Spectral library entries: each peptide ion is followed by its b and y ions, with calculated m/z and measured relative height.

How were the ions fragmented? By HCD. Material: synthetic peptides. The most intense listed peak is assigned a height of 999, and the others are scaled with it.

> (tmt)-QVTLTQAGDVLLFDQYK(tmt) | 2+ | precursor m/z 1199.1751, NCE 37
[358.229,999] = b1
[667.398,769] = y3
[558.345,739] = b3
[457.297,669] = b2
[376.276,519] = y1
[671.429,480] = b4
[772.477,370] = b5
[539.339,350] = y2
[1143.621,320] = b9
[782.425,310] = y4
[929.493,310] = y5
[900.535,290] = b6
[1042.577,180] = y6
[971.572,170] = b7
[1155.661,130] = y7
[1242.689,120] = b10
[1254.729,110] = y8
[1355.773,90] = b11
[1426.778,90] = y10
[1497.815,80] = y11
[1028.594,70] = b8
[1726.921,30] = y13
[1468.857,20] = b12

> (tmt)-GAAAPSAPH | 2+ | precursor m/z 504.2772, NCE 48
[156.077,999] = y1
[500.303,799] = b4
[429.266,649] = b3
[358.229,270] = b2
[684.388,180] = b6
[253.130,170] = y2
[287.192,80] = b1
[597.356,60] = b5
[755.425,20] = b7

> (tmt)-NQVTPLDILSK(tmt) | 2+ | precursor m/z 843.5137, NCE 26
[672.388,999] = b4
[1014.640,809] = y7
[689.476,779] = y4
[571.340,749] = b3
[997.552,619] = b7
[1115.687,460] = y8
[472.272,440] = b2
[463.308,390] = y2
[344.213,290] = b1
[376.276,270] = y1
[576.392,220] = y3
[1214.756,180] = y9
[1223.720,140] = b9
[1110.636,130] = b8
[804.503,120] = y5
[882.525,100] = b6
[1342.814,80] = y10
[1310.752,60] = b10
[558.347,20] = y8 2+
[917.587,20] = y6

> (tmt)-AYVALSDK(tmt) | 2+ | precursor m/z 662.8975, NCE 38
[376.276,999] = y1
[464.271,779] = b2
[301.207,709] = b1
[634.376,549] = b4
[563.339,539] = b3
[762.456,390] = y5
[578.335,360] = y3
[691.419,250] = y4
[747.460,220] = b5
[949.519,190] = b7
[861.524,170] = y6
[1024.588,160] = y7
[491.303,150] = y2
[834.492,70] = b6

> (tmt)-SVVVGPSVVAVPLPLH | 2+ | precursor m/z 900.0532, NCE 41
[156.077,999] = y1
[366.214,350] = y3
[515.339,330] = b3
[416.271,260] = b2
[614.407,210] = b4
[269.161,140] = y2
[317.202,140] = b1
[671.429,130] = b5
[855.514,60] = b7
[954.582,60] = b8
[1053.651,60] = b9
[1124.688,50] = b10
[479.298,20] = y4
[576.350,20] = y5
[1223.756,10] = b11

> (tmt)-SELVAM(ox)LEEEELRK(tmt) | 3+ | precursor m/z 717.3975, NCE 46
[446.245,999] = b2
[559.329,959] = b3
[658.397,729] = b4
[376.276,609] = y1
[729.434,589] = b5
[317.202,280] = b1
[323.234,260] = y3 2+
[452.277,130] = y5 2+
[516.798,110] = y6 2+
[645.461,110] = y3
[387.755,100] = y4 2+
[876.470,80] = b6
[1032.589,80] = y6
[637.861,70] = y8 2+
[1161.631,60] = y7
[774.503,50] = y4
[903.546,50] = y5
[581.319,40] = y7 2+
[266.692,30] = y2 2+
[1118.596,20] = b8

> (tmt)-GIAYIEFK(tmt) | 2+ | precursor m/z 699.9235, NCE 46
[287.192,999] = b1
[471.313,969] = b3
[400.276,749] = b2
[634.376,629] = b4
[376.276,240] = y1
[523.344,230] = y2
[652.387,150] = y3
[747.460,110] = b5
[876.503,100] = b6
[765.471,70] = y4
[928.534,40] = y5
[999.571,20] = y6

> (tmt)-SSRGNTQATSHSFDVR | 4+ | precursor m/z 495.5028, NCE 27
[569.275,999] = b14 3+
[274.187,533] = y2
[610.315,233] = b10 2+
[452.899,166] = b11 3+
[623.315,133] = y5
[481.909,100] = b12 3+
[536.283,67] = y4
[566.799,67] = b9 2+
[380.690,33] = y6 2+
[678.845,33] = b11 2+

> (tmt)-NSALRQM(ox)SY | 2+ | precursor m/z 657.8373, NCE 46
[502.282,999] = b3
[615.366,559] = b4
[431.245,430] = b2
[386.237,270] = b5 2+
[344.213,210] = b1
[182.081,180] = y1
[269.113,100] = y2
[771.467,90] = b5

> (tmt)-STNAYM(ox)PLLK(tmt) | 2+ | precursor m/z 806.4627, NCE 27
[699.497,999] = y4
[376.276,829] = y1
[766.393,539] = b5
[913.429,450] = b6
[603.330,340] = b4
[489.360,320] = y2
[317.202,220] = b1
[532.293,220] = b3
[418.250,180] = b2
[846.532,170] = y5
[1236.650,130] = b9
[1009.595,90] = y6
[1080.632,40] = y7
[1295.723,40] = y9
[602.444,30] = y3
[1194.675,30] = y8
[423.770,20] = y5 2+

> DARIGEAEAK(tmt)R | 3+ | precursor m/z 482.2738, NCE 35
[175.119,999] = y1
[495.283,919] = y7 2+
[551.825,919] = y8 2+
[402.250,679] = y5 2+
[302.211,639] = y3 2+
[635.851,320] = b10 2+
[642.321,320] = b6
[187.071,200] = b2
[343.172,160] = b3
[842.400,160] = b8
[466.772,120] = y6 2+
[713.358,80] = b7

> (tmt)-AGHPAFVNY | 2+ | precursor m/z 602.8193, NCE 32
[332.192,999] = b5 2+
[495.288,799] = b3
[405.727,679] = b6 2+
[296.674,130] = b4 2+
[663.378,130] = b5
[455.261,120] = b7 2+
[512.282,100] = b8 2+
[810.446,100] = b6
[296.124,70] = y2
[358.229,60] = b2
[592.340,30] = b4
[909.514,30] = b7
[182.081,20] = y1
[301.207,20] = b1
[710.351,20] = y6